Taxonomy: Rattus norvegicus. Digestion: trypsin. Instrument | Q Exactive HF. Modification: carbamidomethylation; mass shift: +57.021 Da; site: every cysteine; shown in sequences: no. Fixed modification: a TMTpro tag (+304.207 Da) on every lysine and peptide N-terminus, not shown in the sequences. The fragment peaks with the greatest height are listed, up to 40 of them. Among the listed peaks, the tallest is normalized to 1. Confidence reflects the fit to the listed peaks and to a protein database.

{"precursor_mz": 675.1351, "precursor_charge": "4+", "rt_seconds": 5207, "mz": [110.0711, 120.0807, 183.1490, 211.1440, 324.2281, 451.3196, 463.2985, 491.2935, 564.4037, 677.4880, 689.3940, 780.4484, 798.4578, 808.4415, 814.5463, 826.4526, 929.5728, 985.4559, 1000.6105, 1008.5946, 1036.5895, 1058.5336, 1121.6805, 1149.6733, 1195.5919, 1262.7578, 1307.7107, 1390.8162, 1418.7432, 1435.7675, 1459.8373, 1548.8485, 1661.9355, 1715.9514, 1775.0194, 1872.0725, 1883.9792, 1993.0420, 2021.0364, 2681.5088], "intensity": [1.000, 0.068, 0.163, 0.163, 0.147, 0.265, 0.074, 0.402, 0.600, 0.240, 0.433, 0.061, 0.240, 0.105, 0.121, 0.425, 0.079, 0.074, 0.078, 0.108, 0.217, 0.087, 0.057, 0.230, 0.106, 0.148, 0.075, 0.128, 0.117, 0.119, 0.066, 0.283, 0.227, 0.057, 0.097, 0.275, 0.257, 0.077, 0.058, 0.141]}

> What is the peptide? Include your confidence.
WPTHPLLIQCFADHILK - 99%

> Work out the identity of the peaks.
y1 at 451.32, y2 at 564.40, y3 at 677.49, y4 at 814.55, y5 at 929.57, y6 at 1000.61, y8 at 1307.71, y9 at 1435.77, y10 at 1548.85, y11 at 1661.94, y12 at 1775.02, y13 at 1872.07, b1 at 491.29, b3 at 689.39, b4 at 826.45, b6 at 1036.59, b7 at 1149.67, b8 at 1262.76, b9 at 1390.82, b13 at 1883.98, b14 at 2021.04, y9-NH3 at 1418.74, b4-H2O at 808.44, a1 at 463.30, a4 at 798.46, a6 at 1008.59, a7 at 1121.68, a14 at 1993.04, internal PL-CO at 183.15, internal PL at 211.14, internal PLL at 324.23, H immonium at 110.07, F immonium at 120.08